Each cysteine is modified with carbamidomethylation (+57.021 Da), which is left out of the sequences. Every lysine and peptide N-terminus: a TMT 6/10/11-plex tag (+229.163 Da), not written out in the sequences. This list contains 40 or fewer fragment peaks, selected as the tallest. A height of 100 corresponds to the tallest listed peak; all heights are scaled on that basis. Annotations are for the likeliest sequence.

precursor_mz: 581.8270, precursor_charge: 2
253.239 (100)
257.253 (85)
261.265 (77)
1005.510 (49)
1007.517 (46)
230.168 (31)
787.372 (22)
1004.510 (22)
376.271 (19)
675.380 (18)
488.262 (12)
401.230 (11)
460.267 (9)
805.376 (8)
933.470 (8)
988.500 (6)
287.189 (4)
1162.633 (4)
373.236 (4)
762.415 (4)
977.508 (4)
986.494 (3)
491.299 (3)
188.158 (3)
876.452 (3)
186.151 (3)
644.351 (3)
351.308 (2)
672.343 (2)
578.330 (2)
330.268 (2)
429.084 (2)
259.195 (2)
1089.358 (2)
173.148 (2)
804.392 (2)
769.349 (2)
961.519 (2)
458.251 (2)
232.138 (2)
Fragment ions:
m/z 376.271: y1
m/z 491.299: y2
m/z 578.330: y3
m/z 675.380: y4
m/z 762.415: y5
m/z 876.452: y6
m/z 287.189: b1
m/z 401.230: b2
m/z 488.262: b3
m/z 672.343: b5
m/z 787.372: b6
m/z 259.195: a1
m/z 373.236: a2
m/z 460.267: a3
m/z 644.351: a5
m/z 1162.633: prec
m/z 230.168: whole tag
Peptide matches:
* GNSPSDK | very high
Modifications: only the fixed ones
Theoretical neutral mass: 1161.6395 Da
Share of listed intensity explained: 26%
Taxon: Mytilus galloprovincialis
Observed mass: 1161.639 Da
Stretches of unproven order: none

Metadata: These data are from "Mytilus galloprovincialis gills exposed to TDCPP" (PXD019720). Biological source: Mytilus galloprovincialis. Sample conditions: run type: fraction series; material: gills; mixed conditions: control, solvent control (acetone) and TDCPP 10 µg/L at 7 and 28 days; extract: high pH reversed-phase peptide fraction; fraction: fraction 3. The enzyme used for digestion was trypsin. Measured on LTQ Orbitrap Elite.